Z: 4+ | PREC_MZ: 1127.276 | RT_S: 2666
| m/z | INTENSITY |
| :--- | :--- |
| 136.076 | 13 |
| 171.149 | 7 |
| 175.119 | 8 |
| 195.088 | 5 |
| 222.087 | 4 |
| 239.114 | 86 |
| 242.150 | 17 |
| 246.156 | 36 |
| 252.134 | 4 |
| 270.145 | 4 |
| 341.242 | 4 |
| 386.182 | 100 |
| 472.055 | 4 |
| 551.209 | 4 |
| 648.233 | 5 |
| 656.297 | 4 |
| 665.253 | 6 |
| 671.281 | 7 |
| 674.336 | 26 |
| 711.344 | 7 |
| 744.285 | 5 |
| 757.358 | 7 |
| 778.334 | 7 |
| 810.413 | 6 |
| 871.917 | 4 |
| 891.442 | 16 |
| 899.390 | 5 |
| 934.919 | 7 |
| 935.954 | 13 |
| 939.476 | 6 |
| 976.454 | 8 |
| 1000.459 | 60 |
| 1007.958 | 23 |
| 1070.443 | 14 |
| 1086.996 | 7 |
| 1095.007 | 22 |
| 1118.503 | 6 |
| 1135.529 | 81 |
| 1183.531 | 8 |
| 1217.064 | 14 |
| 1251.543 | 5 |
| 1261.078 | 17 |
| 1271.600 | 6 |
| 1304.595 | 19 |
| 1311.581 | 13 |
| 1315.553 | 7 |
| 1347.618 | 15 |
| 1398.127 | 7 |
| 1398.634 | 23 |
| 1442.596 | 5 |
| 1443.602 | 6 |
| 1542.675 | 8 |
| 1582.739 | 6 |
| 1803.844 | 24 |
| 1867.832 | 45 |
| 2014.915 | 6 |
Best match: TNGDNYLYEIQLSSITSSSYPAC(+57.02)AGANIC(+57.02)QVKPNDQHFSR
Assignment confidence: very likely
Runners-up: nothing close
Modifications: carbamidomethylation on C23 and carbamidomethylation on C29
Explained intensity: 48%
Backbone bonds with an ion: 15 of 39
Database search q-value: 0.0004
Neutral mass: 4505.075 Da
Peak identities: 136.076 Y immonium, 175.119 y1, 242.150 int IQ, 386.182 y6-H2O^2, 648.233 b6-NH3, 665.253 b6, 674.336 y5, 757.358 y20^3, 778.334 b7, 871.917 y14^2, 935.954 y16^2, 1000.459 y8, 1070.443 b9, 1086.996 y19^2, 1135.529 y20^2, 1183.531 b10, 1217.064 y21^2, 1311.581 b11, 1347.618 y24^2, 1398.127 y25^2

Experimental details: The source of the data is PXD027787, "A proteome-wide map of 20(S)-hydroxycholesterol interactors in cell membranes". Taxonomy: Mus musculus. Experimental condition: strain: NIH3T3; material: cell lysate; extract: biotinylated 20(S)-hydroxycholesterol probe pulldown. Proteolysis was carried out with trypsin. The fragmentation method was HCD.